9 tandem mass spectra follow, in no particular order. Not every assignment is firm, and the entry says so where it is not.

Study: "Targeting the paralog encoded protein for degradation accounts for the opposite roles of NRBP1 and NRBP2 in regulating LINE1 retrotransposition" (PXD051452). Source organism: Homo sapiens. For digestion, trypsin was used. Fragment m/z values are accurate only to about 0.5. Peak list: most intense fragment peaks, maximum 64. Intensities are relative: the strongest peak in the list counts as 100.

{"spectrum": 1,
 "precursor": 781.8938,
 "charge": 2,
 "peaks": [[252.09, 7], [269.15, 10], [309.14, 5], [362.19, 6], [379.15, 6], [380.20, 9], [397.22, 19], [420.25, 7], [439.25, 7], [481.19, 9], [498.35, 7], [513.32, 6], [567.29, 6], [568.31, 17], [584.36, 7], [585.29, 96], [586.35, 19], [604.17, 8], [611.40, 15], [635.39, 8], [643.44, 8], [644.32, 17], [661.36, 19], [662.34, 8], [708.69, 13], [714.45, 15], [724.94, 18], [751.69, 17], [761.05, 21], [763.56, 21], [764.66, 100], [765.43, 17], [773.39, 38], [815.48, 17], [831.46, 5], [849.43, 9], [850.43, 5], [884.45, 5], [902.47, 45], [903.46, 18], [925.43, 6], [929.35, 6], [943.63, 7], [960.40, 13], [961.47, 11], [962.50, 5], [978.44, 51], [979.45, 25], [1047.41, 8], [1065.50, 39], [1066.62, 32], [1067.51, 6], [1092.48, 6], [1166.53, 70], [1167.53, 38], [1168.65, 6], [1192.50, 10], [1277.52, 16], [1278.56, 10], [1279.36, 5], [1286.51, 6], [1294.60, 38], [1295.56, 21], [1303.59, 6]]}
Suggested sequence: [Delta:H(2)C(2)]-NKQTYSTEPNNLK [tentative, 45%]; something unlisted [tentative, 55%]
Precursor neutral mass: 1561.773 Da
What each peak is:
ion	m/z
y(5)	585.29
y(10)	1166.53
b(8)	978.44
y(8)	902.47
y(9)	1065.50
y(10) 13C	1167.53
y(11)	1294.60
y(9) 13C	1066.62
b(8) 13C	979.45
y(11) 13C	1295.56
b(3)	397.22
b(5)	661.36
y(5) 13C	586.35
y(8) 13C	903.46
b(5)-NH3	644.32
y(7)	815.48
y(5)-NH3	568.31
y(11)-NH3	1277.52
y(6)	714.45
b(8)-H2O	960.40
b(2)	269.15
y(11)-NH3 13C	1278.56
b(7)	849.43
b(4)-NH3	481.19
b(3)-NH3	380.20
b(5) 13C	662.34
b(4)	498.35
b(2)-NH3	252.09
b(11)	1303.59
b(3)-H2O	379.15
y(5)-H2O	567.29
b(11)-NH3	1286.51
y(8)-H2O	884.45
b(7) 13C	850.43
b(7)-H2O	831.46

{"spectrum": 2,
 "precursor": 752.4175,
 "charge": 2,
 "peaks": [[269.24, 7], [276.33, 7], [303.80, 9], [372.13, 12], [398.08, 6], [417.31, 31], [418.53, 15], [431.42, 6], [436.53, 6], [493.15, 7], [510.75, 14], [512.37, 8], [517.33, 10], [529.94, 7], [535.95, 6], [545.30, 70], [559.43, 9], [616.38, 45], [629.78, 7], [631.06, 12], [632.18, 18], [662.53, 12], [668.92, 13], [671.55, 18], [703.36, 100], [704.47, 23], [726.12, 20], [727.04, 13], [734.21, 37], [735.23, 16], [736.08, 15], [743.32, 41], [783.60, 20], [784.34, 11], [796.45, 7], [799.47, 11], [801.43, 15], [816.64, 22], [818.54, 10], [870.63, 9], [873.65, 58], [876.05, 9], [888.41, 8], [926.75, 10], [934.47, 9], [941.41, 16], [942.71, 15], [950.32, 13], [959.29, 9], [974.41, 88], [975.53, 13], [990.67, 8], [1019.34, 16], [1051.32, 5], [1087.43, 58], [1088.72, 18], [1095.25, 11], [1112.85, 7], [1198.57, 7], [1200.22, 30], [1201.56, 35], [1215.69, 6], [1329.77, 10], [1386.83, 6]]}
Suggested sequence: W[Trp->Kynurenin]LLLTGISAQQNR [fairly confident, 85%]; something unlisted [doubtful, 15%]
Calculated mass: 1502.8205 Da | Backbone bonds with an ion: 9 of 12 | Species: Homo sapiens | Precursor neutral mass: 1502.820 Da
What each peak is:
ion	m/z
y(6)	703.36
y(9)	974.41
y(4)	545.30
y(8)	873.65
y(10)	1087.43
y(5)	616.38
parent-H2O++	743.32
y(3) or b(3)	417.31
y(6) 13C	704.47
y(7)	816.64
b(7)-H2O	783.60
b(9)-H2O	941.41
b(7)	801.43
y(9) 13C	975.53
y(7)-NH3	799.47
b(12)	1329.77
b(8)-H2O	870.63
b(4)-H2O	512.37
b(8)	888.41
a(2)	276.33
b(11)-NH3	1198.57
b(11)	1215.69

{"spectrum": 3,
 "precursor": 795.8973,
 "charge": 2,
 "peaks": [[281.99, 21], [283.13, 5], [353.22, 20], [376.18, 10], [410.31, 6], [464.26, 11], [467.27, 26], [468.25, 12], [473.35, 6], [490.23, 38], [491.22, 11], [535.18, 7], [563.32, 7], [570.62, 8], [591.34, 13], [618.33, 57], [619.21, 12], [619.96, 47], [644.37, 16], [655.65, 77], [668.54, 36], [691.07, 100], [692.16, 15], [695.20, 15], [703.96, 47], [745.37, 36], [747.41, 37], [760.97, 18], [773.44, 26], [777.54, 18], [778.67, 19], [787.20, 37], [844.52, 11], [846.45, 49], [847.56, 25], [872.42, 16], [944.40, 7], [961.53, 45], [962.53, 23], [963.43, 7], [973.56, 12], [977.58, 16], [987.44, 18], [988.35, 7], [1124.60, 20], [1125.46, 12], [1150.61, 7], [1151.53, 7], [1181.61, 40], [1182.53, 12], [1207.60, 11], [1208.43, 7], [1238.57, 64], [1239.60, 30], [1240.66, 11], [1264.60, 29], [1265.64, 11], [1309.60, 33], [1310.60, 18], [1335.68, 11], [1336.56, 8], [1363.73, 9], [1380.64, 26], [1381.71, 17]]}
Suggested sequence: [Delta:H(2)C(2)]-ALAAGGYDVEKNNSR [fairly confident, 90%]
Calculated mass: 1589.7798 Da | Backbone bonds with an ion: 11 of 14 | Species: Homo sapiens | Precursor neutral mass: 1589.780 Da
What each peak is:
ion	m/z
y(13)++	691.07
y(12)++	655.65
y(11)	1238.57
y(5)	618.33
y(7)	846.45
y(11)++	619.96
y(8)	961.53
y(10)	1181.61
y(4)	490.23
y(6)	747.41
parent-H2O++	787.20
b(8)	745.37
y(12)	1309.60
y(11) 13C	1239.60
y(13)	1380.64
b(6)	467.27
y(7) 13C	847.56
y(8) 13C	962.53
b(4)	353.22
y(9)	1124.60
y(12) 13C	1310.60
y(13) 13C	1381.71
y(10)++	591.34
y(10) 13C	1182.53
b(10)	973.56
y(5) 13C	619.21
y(9) 13C	1125.46
y(4) 13C	491.22
b(9)	844.52
y(3)	376.18
y(8)-NH3	944.40
b(5)	410.31
y(4)-NH3	473.35

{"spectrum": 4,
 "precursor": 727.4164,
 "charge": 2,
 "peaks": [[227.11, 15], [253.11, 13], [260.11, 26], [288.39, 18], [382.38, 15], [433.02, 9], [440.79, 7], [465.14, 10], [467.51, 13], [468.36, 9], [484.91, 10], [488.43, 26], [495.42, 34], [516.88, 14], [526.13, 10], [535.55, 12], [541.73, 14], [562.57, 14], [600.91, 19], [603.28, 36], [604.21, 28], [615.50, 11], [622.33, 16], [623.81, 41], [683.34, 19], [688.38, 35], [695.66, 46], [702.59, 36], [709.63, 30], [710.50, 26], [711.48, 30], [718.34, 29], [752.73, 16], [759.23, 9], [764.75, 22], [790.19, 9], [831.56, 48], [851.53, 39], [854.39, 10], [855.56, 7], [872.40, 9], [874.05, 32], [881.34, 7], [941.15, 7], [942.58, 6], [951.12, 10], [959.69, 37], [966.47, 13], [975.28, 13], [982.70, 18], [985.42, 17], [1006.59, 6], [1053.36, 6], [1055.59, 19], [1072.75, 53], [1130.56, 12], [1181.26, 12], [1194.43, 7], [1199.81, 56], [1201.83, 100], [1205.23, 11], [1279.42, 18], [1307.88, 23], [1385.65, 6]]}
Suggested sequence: [Delta:H(2)C(2)]-LLELQEVDSLLR [fairly confident, 85%]; something unlisted [doubtful, 15%]
Calculated mass: 1452.8188 Da | Backbone bonds with an ion: 8 of 11 | Species: Homo sapiens | Precursor neutral mass: 1452.818 Da
What each peak is:
ion	m/z
y(10)	1201.83
y(9)	1072.75
y(7)	831.56
b(7)	851.53
y(8)	959.69
y(5)	603.28
y(6)	702.59
b(4)	495.42
parent-H2O++	718.34
y(4)	488.43
y(9)-NH3	1055.59
y(2)	288.39
b(6)	752.73
b(3)	382.38
a(4)	467.51
b(8)	966.47
b(2)	253.11
y(8)-NH3	942.58

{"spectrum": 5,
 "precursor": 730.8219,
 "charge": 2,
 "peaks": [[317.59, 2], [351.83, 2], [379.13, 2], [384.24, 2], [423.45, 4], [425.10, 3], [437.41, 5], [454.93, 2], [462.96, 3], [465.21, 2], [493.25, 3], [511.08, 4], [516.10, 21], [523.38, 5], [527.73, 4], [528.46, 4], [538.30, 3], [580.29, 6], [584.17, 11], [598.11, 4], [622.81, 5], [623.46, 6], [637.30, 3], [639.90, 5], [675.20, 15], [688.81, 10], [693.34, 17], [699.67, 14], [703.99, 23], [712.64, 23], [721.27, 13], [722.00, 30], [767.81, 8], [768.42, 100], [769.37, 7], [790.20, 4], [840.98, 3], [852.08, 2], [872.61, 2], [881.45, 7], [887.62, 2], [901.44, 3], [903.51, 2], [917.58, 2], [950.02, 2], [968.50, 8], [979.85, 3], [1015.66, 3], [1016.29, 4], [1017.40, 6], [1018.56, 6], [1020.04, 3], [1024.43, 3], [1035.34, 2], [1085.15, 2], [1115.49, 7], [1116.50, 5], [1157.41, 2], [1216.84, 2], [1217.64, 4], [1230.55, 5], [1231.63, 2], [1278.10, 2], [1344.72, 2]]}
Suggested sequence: SE[Methyl]DFSLPAYM[Oxidation]DR [leaning, 80%]; SED[Methyl]FSLPAYM[Oxidation]DR [doubtful, 10%]; something unlisted [doubtful, 10%]
Too few site-determining ions to place the modification firmly.
Species: Homo sapiens | Precursor neutral mass: 1459.629 Da
What each peak is (top candidate):
ion	m/z
y(6)	768.42
parent-H2O++	722.00
b(6)	693.34
b(6)-H2O	675.20
y(8)	968.50
y(9)	1115.49
y(7)	881.45
y(6) 13C	769.37
b(5)	580.29
y(10)	1230.55
y(9) 13C	1116.50
b(4)	493.25
b(9)	1024.43
y(10) 13C	1231.63

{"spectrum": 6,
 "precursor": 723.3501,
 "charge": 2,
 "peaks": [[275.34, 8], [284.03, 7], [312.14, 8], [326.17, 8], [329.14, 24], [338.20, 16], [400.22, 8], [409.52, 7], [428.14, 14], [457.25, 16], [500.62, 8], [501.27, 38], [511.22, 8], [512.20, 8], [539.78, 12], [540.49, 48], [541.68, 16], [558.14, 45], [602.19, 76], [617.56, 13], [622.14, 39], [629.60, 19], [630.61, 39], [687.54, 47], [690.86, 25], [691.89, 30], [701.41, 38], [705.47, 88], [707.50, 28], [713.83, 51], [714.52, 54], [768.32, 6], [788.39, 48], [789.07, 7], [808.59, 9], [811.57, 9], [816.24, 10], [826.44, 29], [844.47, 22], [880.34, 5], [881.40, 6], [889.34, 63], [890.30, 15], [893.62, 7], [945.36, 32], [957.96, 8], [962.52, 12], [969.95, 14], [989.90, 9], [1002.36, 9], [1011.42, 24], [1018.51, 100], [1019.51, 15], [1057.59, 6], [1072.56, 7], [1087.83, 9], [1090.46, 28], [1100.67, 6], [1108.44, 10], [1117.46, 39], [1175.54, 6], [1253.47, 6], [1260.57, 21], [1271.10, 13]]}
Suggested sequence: GQE[Methyl]VETSVTYYR [fairly confident, 90%]
Calculated mass: 1444.6834 Da | Backbone bonds with an ion: 9 of 11 | Species: Homo sapiens | Precursor neutral mass: 1444.686 Da
What each peak is:
ion	m/z
y(8)	1018.51
y(4)	602.19
y(7)	889.34
parent-H2O++	714.52
y(6)	788.39
y(10)++	630.61
y(9)	1117.46
y(5)	701.41
y(3)	501.27
b(9)	945.36
b(8)-H2O	826.44
b(10)-H2O	1090.46
b(3)	329.14
b(8)	844.47
y(10)	1260.57
y(2)	338.20
y(8) 13C	1019.51
y(7) 13C	890.30
b(4)	428.14
b(10)	1108.44
b(3)-NH3	312.14
a(4)	400.22
b(11)-H2O	1253.47
y(9)-NH3	1100.67

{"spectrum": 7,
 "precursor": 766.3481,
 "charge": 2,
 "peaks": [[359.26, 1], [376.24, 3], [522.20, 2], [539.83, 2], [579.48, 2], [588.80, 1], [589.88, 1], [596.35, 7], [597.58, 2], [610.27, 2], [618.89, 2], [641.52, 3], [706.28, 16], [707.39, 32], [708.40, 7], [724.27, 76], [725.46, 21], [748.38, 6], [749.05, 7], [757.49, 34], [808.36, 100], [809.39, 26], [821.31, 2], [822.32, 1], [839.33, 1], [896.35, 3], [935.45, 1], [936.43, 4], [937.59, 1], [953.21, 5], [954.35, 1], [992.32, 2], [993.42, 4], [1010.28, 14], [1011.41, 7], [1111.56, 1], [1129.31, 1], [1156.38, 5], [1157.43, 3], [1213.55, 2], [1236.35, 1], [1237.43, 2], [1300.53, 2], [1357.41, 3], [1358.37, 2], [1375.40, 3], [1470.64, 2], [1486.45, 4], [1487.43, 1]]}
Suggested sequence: unidentified
Precursor neutral mass: 1530.682 Da

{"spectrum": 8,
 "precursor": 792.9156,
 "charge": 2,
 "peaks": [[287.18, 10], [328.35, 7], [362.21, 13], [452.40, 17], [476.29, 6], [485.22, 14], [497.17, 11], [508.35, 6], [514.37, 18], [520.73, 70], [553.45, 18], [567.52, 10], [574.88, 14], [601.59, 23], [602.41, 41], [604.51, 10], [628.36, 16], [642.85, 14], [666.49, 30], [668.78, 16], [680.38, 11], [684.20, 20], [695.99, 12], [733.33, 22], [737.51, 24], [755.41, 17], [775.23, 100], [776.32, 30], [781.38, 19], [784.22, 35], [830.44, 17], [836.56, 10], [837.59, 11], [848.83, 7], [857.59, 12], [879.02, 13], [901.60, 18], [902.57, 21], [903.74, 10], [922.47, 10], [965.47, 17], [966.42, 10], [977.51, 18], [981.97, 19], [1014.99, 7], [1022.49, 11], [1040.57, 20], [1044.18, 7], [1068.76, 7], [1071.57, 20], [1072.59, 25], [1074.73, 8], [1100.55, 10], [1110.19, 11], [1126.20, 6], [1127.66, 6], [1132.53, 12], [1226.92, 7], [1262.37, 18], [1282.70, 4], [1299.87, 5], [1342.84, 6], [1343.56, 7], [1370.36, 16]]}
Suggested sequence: GAGTGGLGLAVEGPSE[Methyl]AK [doubtful, 35%]; something unlisted [leaning, 65%]
Precursor neutral mass: 1583.817 Da
What each peak is:
ion	m/z
y(6)	602.41
parent-H2O++	784.22
b(10)-H2O	737.51
b(13)	1040.57
y(11)	1071.57
y(9)	901.60
b(7)	514.37
b(10)	755.41
b(12)-H2O	965.47
y(8)	830.44
b(13)-H2O	1022.49
b(12)-H2O 13C	966.42
b(11)-H2O	836.56
b(4)	287.18

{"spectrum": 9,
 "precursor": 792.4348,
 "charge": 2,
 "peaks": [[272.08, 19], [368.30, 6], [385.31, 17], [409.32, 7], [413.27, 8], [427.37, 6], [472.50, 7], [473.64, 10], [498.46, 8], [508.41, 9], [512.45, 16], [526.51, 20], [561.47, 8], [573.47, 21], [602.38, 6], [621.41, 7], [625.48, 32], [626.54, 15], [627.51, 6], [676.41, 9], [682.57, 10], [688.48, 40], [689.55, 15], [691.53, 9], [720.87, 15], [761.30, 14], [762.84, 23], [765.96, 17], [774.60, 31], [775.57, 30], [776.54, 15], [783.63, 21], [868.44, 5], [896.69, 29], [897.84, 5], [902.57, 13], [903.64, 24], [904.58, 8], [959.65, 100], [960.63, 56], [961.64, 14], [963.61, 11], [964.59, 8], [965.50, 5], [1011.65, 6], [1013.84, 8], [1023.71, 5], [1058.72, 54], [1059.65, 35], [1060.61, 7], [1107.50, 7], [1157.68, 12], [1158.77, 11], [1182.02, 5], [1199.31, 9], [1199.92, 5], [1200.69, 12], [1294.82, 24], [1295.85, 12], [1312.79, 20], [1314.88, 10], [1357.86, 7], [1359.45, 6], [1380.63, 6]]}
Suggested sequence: ILAQ[Deamidated]VVGDVDTSLPR [fairly confident, 95%]
Calculated mass: 1582.8566 Da | Backbone bonds with an ion: 10 of 14 | Species: Homo sapiens | Precursor neutral mass: 1582.855 Da
What each peak is:
ion	m/z
y(9)	959.65
y(9) 13C	960.63
y(10)	1058.72
y(6)	688.48
y(10) 13C	1059.65
b(6)	625.48
b(9)	896.69
b(13)-H2O	1294.82
parent-H2O++	783.63
y(5)	573.47
b(13)	1312.79
b(5)	526.51
y(2)	272.08
y(3)	385.31
b(6) 13C	626.54
y(6) 13C	689.55
y(8)	902.57
y(11)	1157.68
y(11) 13C	1158.77
b(7)	682.57
b(5)-H2O	508.41
a(5)	498.46
y(13)	1357.86
y(4)	472.50
b(4)-H2O	409.32
y(3)-NH3	368.30
b(4)	427.37
b(10)	1011.65
b(9) 13C	897.84
b(12)	1199.92